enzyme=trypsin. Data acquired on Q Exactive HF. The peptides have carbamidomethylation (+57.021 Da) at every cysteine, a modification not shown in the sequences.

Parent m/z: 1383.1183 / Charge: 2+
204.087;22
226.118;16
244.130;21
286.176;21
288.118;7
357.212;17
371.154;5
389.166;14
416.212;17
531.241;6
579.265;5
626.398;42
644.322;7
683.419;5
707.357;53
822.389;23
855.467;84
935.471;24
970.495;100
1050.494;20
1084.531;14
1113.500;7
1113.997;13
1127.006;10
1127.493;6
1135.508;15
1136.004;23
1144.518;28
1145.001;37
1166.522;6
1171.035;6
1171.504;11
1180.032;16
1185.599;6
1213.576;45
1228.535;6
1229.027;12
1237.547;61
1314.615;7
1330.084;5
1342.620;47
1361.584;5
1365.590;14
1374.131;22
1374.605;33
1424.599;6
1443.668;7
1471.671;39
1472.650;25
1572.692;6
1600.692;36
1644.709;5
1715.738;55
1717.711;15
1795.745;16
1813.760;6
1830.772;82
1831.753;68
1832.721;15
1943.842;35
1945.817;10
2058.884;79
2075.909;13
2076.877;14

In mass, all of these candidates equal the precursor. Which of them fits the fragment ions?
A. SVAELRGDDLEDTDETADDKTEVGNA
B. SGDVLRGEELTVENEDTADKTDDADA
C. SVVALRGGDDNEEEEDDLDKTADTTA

C, which is SVVALRGGDDNEEEEDDLDKTADTTA. Matched b and y ions by option: 0 for A, 0 for B and 24 for C.

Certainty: firm
Fragment ions: {"y6": 579.265, "y7": 707.357, "y8": 822.389, "y9": 935.471, "y10": 1050.494, "y16": 1795.745, "b3": 286.176, "b4": 357.212, "b6": 626.398, "b7": 683.419, "b9": 855.467, "b10": 970.495, "b11": 1084.531, "b12": 1213.576, "b13": 1342.620, "b14": 1471.671, "b15": 1600.692, "b16": 1715.738, "b17": 1830.772, "b18": 1943.842, "b19": 2058.884, "b21++": 1144.518, "b22++": 1180.032, "b23++": 1237.547, "y4-H2O": 389.166, "b17-NH3": 1813.760, "b21-H2O++": 1135.508, "b21-NH3++": 1136.004, "b22-H2O++": 1171.035, "b22-NH3++": 1171.504, "b23-H2O++": 1228.535, "b23-NH3++": 1229.027, "b25-NH3++": 1330.084, "a14": 1443.668, "p-H2O++": 1374.131, "p-NH3++": 1374.605, "internal DK": 244.130, "internal TAD": 288.118, "internal DKTA": 416.212}